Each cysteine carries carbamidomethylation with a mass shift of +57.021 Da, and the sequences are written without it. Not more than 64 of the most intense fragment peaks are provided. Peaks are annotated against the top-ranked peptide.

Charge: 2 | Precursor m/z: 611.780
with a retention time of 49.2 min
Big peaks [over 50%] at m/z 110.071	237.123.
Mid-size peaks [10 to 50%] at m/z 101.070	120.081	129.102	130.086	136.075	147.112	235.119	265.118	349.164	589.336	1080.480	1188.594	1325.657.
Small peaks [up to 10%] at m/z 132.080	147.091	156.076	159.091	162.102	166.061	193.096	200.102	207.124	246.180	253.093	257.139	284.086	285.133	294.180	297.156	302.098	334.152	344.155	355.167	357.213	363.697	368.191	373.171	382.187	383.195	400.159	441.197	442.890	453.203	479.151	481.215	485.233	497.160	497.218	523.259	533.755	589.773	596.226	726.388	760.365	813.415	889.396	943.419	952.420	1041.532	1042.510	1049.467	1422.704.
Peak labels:
y1 +K: 147.112
y2 +F: 294.180
y6: 760.365
y7 +E: 889.396
b2 +FW: 334.152
y1-H2O: 129.102
y1-NH3: 130.086
int(EDHD): 497.160
imm. H: 110.071
imm. F: 120.081
imm. W: 159.091
ID: FWEDHDVFK
Confidence: 0.99
Modified residues: none
Elemental formula: C59H75N13O16
Calculated mass: 1221.5455 Da
Intensity explained: 27%
Source protein: Isoleucine--tRNA ligase (ileS, A0AA87NP28)
Location: 21-29
Measured neutral mass: 1221.545 Da
Stretches of unproven order: F1-W2, D4-V7

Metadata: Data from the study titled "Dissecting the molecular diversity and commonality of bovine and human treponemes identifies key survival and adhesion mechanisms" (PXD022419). Sample conditions: material: cell pellet. Proteolysis was carried out with trypsin. Instrument for these spectra: Q Exactive.